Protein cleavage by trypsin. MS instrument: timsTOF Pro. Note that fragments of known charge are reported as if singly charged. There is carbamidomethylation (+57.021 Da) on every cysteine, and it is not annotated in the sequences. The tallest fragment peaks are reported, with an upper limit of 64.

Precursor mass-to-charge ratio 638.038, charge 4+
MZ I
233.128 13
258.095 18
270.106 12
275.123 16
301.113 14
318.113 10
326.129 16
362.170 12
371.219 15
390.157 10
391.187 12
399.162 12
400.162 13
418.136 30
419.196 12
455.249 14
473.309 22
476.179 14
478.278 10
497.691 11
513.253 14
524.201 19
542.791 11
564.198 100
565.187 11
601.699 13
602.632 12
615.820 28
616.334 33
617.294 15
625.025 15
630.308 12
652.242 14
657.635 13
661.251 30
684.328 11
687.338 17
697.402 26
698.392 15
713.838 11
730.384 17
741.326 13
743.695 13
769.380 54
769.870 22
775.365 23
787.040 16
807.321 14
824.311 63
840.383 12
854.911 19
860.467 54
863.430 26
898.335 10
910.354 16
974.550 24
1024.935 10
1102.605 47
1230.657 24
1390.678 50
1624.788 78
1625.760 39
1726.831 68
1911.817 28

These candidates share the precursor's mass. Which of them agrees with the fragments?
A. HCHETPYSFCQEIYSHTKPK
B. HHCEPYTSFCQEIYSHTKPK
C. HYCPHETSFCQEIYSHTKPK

Choose B, HHCEPYTSFCQEIYSHTKPK.

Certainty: 99%
Marked peaks: b(2) at 275.123, int PYT at 362.170, y(4) at 473.309, y(8)-H2O^2+ at 478.278, b(8)-H2O^2+ at 497.691, y(12)^3+ at 513.253, y(9)-H2O^2+ at 542.791, b(4) at 564.198, y(10)^2+ at 615.820, y(15)^3+ at 630.308, b(5) at 661.251, y(11)-NH3^2+ at 687.338, y(6) at 697.402, y(12)^2+ at 769.380, b(6) at 824.311, y(14)-NH3^2+ at 854.911, y(7) at 860.467, y(14)^2+ at 863.430, y(9) at 1102.605, y(10) at 1230.657, y(11) at 1390.678, y(13) at 1624.788